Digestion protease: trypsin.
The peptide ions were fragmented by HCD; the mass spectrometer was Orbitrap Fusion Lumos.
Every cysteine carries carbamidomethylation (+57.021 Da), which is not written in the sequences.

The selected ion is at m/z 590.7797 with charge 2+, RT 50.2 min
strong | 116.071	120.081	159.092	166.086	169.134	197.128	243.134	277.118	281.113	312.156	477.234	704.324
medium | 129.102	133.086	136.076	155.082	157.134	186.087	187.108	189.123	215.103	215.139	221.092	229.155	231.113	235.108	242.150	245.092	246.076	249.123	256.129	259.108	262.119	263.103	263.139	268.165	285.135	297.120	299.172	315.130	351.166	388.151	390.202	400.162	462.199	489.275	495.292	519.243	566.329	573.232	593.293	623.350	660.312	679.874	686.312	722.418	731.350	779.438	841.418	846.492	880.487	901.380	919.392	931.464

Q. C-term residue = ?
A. Phenylalanine, symbol F.

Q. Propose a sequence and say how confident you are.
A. IEFEGQPVDF (99%)

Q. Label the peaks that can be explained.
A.
| m/z | ion |
|---|---|
| 120.081 | imm F |
| 166.086 | y1+ |
| 215.139 | a2+ |
| 243.134 | b2+ |
| 263.103 | y2-H2O+ |
| 281.113 | y2+ |
| 297.120 | EGQ-H2O internal |
| 312.156 | PVD internal |
| 315.130 | EGQ internal |
| 390.202 | b3+ |
| 462.199 | FEGQ internal |
| 477.234 | y4+ |
| 519.243 | b4+ |
| 686.312 | b6-H2O+ |
| 704.324 | b6+ |

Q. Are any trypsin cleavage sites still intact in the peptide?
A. No site was missed.

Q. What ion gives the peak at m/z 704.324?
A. The ion b6+ accounts for m/z 704.324: the first 6 residues (IEFEGQ), charge 1+.